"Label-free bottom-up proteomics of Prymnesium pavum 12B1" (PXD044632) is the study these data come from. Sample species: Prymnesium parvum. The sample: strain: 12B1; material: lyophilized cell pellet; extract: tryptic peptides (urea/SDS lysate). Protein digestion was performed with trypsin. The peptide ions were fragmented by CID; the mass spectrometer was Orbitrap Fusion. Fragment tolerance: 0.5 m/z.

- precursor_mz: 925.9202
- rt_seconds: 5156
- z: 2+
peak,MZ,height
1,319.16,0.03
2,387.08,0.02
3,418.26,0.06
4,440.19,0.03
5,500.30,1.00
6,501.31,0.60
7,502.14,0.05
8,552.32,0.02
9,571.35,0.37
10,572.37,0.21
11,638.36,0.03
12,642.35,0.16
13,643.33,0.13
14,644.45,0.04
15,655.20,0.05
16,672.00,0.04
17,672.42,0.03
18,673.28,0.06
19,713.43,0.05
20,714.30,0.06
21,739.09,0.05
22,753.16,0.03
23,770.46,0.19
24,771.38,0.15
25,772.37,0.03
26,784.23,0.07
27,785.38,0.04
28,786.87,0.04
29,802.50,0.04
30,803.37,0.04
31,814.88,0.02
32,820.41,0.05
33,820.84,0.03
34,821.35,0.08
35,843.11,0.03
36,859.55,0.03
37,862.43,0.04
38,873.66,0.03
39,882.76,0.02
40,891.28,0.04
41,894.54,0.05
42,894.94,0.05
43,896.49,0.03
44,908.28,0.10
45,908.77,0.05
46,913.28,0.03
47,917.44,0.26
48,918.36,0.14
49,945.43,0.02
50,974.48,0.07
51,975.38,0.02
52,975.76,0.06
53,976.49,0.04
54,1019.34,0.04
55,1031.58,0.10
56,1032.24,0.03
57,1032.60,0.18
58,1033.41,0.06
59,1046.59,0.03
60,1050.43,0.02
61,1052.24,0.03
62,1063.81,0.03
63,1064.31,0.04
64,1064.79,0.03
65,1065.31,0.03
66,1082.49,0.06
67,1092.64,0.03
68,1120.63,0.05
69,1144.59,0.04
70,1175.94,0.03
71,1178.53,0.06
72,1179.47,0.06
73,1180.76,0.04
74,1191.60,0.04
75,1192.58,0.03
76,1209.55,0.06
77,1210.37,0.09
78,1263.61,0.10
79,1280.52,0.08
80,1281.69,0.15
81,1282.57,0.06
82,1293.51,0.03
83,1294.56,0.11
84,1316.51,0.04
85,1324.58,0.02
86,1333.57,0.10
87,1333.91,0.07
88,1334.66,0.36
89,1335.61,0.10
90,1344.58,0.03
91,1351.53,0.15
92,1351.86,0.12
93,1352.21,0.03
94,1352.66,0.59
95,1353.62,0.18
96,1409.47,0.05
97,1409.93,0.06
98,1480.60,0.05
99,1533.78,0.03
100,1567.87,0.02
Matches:
1. GGGLSADDFGGFGAAAPGGGGR - 99%
Theoretical neutral mass: 1849.8343 Da | Explained intensity: 31% | Protein's organism: Prymnesium parvum | Neutral mass: 1849.826 Da | Order taken from the database: G1-D8, G11-F12, P17-R22
Ions assigned:
  500.30 y_6
  571.35 y_7
  642.35 y_8
  673.28 b_8
  713.43 y_9
  770.46 y_10
  820.41 b_9
  974.48 y_12
  975.38 y_12 isotope
  1031.58 y_13
  1178.53 y_14
  1191.60 b_14-H2O
  1192.58 b_14-H2O isotope
  1209.55 b_14
  1263.61 b_15-NH3
  1280.52 b_15
  1333.57 b_16-H2O
  1351.53 b_16